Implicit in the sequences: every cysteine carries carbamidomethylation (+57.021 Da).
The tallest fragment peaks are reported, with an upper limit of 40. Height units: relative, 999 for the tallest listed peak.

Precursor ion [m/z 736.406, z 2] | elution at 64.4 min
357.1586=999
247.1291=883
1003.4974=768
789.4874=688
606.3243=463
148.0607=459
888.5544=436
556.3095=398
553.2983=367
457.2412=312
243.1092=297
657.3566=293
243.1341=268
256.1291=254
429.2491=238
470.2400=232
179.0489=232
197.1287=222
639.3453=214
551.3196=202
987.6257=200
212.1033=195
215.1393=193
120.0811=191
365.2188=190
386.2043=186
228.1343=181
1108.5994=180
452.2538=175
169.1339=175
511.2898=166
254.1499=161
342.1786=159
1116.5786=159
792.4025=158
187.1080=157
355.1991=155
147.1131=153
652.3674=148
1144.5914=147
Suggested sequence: ASLNAVTPVSVSVVE
Match probability: 90%
Mods: none
Elemental formula: C64H110N16O23
Calculated mass: 1470.7930 Da
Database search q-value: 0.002
Observed mass: 1470.797 Da
Peptide ends: one end was not made by the enzyme
Residues whose order the peaks leave open: A1-N4, P8-V13
Matched peaks: y1 (148.0607), y2 (247.1291), b3-H2O (254.1499), b4 (386.2043), a5 (429.2491), b5 (457.2412), b6 (556.3095), b7-H2O (639.3453), b7 (657.3566), b12-H2O (1108.5994)

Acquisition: Material from Actinia fragacea was analysed. Sample details: extract: SDT buffer protein extract, trypsin digest. The protease here was trypsin. Mass spectrometer: Q Exactive HF. Fragmentation method: HCD.